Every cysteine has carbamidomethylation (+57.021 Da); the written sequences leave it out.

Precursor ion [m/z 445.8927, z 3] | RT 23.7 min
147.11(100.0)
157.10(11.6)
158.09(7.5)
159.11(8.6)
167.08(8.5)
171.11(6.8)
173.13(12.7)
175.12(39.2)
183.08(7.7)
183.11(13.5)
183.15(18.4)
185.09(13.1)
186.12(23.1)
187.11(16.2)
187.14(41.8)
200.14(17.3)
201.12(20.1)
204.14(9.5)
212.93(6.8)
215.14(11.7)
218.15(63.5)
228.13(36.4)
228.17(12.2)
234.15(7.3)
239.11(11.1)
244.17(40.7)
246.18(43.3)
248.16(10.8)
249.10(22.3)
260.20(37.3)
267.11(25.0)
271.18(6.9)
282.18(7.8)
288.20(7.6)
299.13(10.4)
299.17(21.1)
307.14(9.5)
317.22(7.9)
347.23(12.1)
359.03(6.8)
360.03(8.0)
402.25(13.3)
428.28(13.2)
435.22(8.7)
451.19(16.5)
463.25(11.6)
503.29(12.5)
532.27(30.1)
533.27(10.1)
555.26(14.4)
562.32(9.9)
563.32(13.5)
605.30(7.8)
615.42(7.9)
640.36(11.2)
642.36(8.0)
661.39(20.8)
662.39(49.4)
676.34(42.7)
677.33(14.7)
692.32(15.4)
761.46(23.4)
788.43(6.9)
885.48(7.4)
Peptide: (+42.01)-SHPSPAGKPSNSK 0.99
Chemical formula: C56H90N18O20; Mass error: -1.2 ppm; Bonds covered: 7 of 12; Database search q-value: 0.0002; Precursor neutral mass: 1334.656 Da
Annotated peaks: y1 at 147.11, y2 at 234.15, y4 at 435.22, y5 at 532.27, y8 at 788.43, y9 at 885.48, b2 at 267.11, b4 at 451.19, y6-H2O at 642.36, b2-H2O at 249.10, a2 at 239.11, internal PSN at 299.13

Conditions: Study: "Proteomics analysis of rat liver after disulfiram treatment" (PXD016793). Species sampled: Rattus norvegicus. Conditions of this sample: strain: Sprague-Dawley; material: liver; treatment: disulfiram; dose: 100 mg/kg body weight; medium: standard diet; time: 12 weeks. For digestion, trypsin was used. Spectra were acquired by HCD fragmentation; the instrument was Q Exactive.